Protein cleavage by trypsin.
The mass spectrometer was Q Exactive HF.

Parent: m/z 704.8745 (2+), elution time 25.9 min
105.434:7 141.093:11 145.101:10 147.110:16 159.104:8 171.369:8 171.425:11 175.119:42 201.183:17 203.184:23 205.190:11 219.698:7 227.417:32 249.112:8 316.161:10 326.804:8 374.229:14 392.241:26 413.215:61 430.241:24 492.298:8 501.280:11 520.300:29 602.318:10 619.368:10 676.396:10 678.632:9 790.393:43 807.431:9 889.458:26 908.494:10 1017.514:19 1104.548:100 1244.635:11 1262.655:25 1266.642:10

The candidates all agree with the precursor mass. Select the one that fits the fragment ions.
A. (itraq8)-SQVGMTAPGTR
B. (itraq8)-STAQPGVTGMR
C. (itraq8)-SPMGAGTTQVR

Candidate A: (itraq8)-SQVGMTAPGTR.

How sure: 0.99
Peak labels:
  175.119 y1
  430.241 y4
  501.280 y5
  602.318 y6
  790.393 y8
  889.458 y9
  1017.514 y10
  392.241 b1
  520.300 b2
  619.368 b3
  676.396 b4
  807.431 b5
  908.494 b6
  316.161 y3-NH3
  413.215 y4-NH3